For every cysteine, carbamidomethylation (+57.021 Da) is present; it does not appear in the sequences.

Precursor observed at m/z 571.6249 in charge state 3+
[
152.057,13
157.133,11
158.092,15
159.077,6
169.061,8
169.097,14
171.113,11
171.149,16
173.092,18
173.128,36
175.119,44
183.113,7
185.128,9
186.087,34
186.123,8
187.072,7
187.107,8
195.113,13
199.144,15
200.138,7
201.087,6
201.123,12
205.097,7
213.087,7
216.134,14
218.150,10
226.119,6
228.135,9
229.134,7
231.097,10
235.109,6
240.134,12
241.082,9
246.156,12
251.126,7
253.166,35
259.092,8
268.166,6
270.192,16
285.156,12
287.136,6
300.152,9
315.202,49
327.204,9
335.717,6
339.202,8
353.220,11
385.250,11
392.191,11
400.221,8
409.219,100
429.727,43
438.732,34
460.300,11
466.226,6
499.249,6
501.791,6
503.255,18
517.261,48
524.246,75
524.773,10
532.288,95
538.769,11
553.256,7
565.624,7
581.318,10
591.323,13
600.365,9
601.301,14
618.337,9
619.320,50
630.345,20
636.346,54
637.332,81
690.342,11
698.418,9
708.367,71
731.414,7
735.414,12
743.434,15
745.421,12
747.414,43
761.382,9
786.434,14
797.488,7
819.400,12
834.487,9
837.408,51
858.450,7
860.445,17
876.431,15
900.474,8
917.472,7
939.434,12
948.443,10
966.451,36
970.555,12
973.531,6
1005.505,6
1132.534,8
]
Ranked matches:
1) LRFDSKEEALDYAR	99%
PTMs: none; Theoretical neutral mass: 1711.8529 Da; Mass error: -0.0 ppm; Matched intensity: 55%; Bonds covered: 11 of 13; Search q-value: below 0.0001; Organism: Ruegeria pomeroyi
Assignments: 175.119 y(1) | 246.156 y(2) | 409.219 y(3) | 524.246 y(4) | 637.332 y(5) | 708.367 y(6) | 837.408 y(7) | 966.451 y(8) | 270.192 b(2) | 532.288 b(4) | 619.320 b(5) | 747.414 b(6) | 438.732 b(7)++ | 1005.505 b(8) | 503.255 b(8)++ | 538.769 b(9)++ | 158.092 y(1)-NH3 | 392.191 y(3)-NH3 | 819.400 y(7)-H2O | 948.443 y(8)-H2O | 253.166 b(2)-NH3 | 858.450 b(7)-H2O | 429.727 b(7)-H2O++ | 591.323 a(5) | 565.624 parent-H2O+++ | 157.133 internal AL-CO | 173.092 internal EA-CO | 185.128 internal AL | 201.087 internal EA | 216.134 internal SK | 231.097 internal EE-CO | 235.109 internal YA | 241.082 internal EE-H2O | 259.092 internal EE

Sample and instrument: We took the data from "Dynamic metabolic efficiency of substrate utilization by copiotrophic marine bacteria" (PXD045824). Organisms in this study: Alteromonas macleodii and Ruegeria pomeroyi DSS-3. Protein extracts, tryptic digest; trap and C18 Reprosil-Gold nanoLC column, 190 min formic acid/acetonitrile gradient; Orbitrap Fusion, orbitrap MS1 at 240000 resolution, data-dependent ion-trap MS/MS, label-free. Recorded for this sample: strain: DSS-3; material: cells; medium: glucose + acetate. Proteins were digested with trypsin. Spectrometer: Orbitrap Fusion.